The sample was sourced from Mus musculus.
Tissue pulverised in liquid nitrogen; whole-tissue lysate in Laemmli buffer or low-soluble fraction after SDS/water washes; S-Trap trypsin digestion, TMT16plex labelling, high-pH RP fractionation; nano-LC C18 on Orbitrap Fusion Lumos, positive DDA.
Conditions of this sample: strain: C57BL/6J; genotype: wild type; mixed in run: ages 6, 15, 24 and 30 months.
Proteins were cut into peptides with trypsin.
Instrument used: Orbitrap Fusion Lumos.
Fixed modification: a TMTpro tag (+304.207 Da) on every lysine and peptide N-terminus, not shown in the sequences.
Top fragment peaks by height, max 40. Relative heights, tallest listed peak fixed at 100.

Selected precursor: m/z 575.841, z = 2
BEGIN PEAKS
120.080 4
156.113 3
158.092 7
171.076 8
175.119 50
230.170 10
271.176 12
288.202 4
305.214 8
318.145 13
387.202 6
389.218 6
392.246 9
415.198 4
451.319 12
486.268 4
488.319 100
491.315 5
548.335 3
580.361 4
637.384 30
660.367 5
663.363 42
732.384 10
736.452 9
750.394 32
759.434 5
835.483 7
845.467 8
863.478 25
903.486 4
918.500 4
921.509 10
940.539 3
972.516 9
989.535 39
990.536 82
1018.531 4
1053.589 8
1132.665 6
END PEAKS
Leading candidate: SVGDSLLR, probability 99%
Modified residues: only the fixed ones; Bond coverage: 7 of 7; Protein match: Cation-independent mannose-6-phosphate receptor (Igf2r, Q07113); Taxon: Mus musculus; Residues the ladder does not order: none
Annotation:
mz,ion
175.119,y1 +R
288.202,y2 +L
488.319,y4 +SL
660.367,y6 +GD
759.434,y7 +V
392.246,b1 +S
491.315,b2 +V
548.335,b3 +G
663.363,b4 +D
750.394,b5 +S
863.478,b6 +L
158.092,y1-NH3
271.176,y2-NH3
732.384,b5-H2O
845.467,b6-H2O
835.483,a6
305.214,intact tag